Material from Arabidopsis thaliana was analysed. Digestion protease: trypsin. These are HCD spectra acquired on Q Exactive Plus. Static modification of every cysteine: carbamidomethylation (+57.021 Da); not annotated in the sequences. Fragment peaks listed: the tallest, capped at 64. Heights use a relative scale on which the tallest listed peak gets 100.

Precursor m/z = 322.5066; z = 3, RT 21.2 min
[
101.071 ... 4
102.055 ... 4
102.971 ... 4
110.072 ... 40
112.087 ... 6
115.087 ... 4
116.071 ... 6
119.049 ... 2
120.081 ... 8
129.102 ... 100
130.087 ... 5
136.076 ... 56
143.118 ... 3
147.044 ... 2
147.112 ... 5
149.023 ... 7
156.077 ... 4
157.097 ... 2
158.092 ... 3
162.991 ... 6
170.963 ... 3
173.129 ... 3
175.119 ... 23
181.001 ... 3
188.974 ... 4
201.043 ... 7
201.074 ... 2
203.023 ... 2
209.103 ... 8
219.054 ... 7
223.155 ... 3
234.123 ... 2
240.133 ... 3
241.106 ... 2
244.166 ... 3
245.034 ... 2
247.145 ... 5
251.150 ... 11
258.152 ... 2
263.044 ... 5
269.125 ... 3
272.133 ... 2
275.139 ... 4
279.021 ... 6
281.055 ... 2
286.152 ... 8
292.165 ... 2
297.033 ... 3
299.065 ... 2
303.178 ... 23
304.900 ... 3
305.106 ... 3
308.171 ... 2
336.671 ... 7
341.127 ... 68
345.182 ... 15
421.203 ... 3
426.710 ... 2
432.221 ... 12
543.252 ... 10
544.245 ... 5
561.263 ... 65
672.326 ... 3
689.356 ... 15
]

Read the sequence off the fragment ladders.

The neutral mass is 964.498 Da for the 3+ precursor at m/z 322.5066.

From a start of water plus a proton (19.018), the y ions read from the C-terminal end:
y1 175.119: +156.101 = R
y2 303.178: +128.059 = Q
y3 432.221: +129.043 = E
y4 561.263: +129.042 = E
y5 689.356: +128.093 = K
Between the last y ion and the whole peptide (MH+): 276.15 = a gap that fits L/I + Y (order open)

So far the sequence reads [276.15 Da]KEEQR, with masses in place of the unread parts.

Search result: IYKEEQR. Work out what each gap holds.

IY accounts for the 276.15 gap (calc. 276.147).
Its calculated mass is 964.498 Da, and the precursor gives 964.498.

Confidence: 99%
Peak identities:
m/z 561.263: y4
m/z 136.076: Y immonium
m/z 303.178: y2
m/z 175.119: y1
m/z 689.356: y5
m/z 345.182: y5++
m/z 432.221: y3
m/z 543.252: y4-H2O
m/z 286.152: y2-NH3
m/z 336.671: y5-NH3++
m/z 112.087: R-NH3 immonium
m/z 544.245: y4-NH3
m/z 101.071: Q immonium
m/z 102.055: E immonium
m/z 158.092: y1-NH3
m/z 672.326: y5-NH3
m/z 272.133: y4-H2O++
m/z 426.710: y6++